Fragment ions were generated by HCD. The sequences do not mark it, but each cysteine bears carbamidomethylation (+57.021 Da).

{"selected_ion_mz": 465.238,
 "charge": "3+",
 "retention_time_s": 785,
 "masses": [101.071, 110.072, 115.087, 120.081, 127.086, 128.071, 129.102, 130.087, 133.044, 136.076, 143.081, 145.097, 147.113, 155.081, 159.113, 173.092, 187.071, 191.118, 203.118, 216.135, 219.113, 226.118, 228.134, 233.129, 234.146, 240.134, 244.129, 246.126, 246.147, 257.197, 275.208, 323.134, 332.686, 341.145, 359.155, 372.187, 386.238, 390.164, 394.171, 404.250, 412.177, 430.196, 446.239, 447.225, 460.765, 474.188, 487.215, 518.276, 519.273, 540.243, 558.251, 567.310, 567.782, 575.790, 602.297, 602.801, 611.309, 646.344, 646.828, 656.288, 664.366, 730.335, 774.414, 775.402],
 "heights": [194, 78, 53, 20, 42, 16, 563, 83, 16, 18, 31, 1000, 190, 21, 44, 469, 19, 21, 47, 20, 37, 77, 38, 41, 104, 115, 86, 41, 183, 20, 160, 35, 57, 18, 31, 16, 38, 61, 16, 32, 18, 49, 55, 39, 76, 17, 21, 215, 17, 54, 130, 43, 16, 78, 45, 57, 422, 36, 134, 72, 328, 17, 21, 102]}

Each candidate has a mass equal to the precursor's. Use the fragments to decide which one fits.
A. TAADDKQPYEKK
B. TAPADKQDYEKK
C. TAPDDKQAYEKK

A, which is TAADDKQPYEKK. Matching the b and y ions to the spectrum gives 16 for A, 7 for B and 7 for C.

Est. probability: 0.99
Matched peaks:
145.097	a2
129.102	y1-18
173.092	b2
611.309	y10(2+)
664.366	y5
518.276	y8(2+)
101.071	immonium Q
147.113	y1
275.208	y2
646.828	y11(2+)
775.402	y6-17
244.129	b3
130.087	y1-17
575.790	y9(2+)
226.118	b3-18
460.765	y7(2+)
390.164	int. PYE
332.686	y5(2+)
602.801	y10-17(2+)
115.087	int. AA-28
430.196	int. ADDK
567.310	y4
386.238	y3-18
404.250	y3
359.155	b4
143.081	int. AA
155.081	b2-18
487.215	b9-17(2+)
774.414	y6-18
216.135	a3
257.197	y2-18
187.071	int. AD
341.145	b4-18
136.076	immonium Y
730.335	b7
474.188	b5
372.187	int. DKQ